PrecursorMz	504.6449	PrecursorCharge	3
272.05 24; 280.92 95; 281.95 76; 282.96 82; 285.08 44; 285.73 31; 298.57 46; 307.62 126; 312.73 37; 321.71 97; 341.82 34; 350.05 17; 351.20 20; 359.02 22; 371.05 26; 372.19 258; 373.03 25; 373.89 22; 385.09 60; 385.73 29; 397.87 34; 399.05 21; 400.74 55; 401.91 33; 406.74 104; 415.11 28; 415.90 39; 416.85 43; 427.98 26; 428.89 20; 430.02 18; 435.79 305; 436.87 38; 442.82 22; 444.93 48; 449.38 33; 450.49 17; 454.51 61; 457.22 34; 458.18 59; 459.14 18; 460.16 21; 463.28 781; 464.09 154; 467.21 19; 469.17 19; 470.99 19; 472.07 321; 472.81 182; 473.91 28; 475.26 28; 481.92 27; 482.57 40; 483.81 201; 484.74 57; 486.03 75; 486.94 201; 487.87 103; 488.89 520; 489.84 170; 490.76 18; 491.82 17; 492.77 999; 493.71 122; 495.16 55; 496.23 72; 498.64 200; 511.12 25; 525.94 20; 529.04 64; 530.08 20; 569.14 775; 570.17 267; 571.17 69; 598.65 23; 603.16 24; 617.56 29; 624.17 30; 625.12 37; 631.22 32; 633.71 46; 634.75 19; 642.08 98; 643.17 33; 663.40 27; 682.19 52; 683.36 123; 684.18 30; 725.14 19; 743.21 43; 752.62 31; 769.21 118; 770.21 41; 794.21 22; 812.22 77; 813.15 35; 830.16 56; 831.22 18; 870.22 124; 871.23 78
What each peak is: y9^2+ (492.77), b8-H2O^2+ (463.28), y5 (569.14), y4 (472.07), y8^2+ (435.79), y5 iso1 (570.17), b6^2+ (372.19), precursor-H2O^3+ (498.64), y8 (870.22), b12^2+ (683.36), y7 (769.21), b7-H2O^2+ (406.74), b5 (642.08), y8 iso1 (871.23), b4 (529.04), b7 (830.16), y6 (682.19), b6 (743.21), y7 iso1 (770.21), b5 iso1 (643.17), b3 (427.98), y3 (359.02), b4 iso1 (530.08), b7 iso1 (831.22)
Leading candidate: WLQTITSLPILVK
Posterior probability: 0.99
Other contenders: -
Calculated mass: 1510.9123 Da
Matched intensity: 54%
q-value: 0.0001
Residues whose order the peaks leave open: W1-Q3, L11-V12

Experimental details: The proteins were cleaved with trypsin. How were the ions fragmented? By CID. Low-resolution MS/MS; allow 0.5 m/z on fragment masses.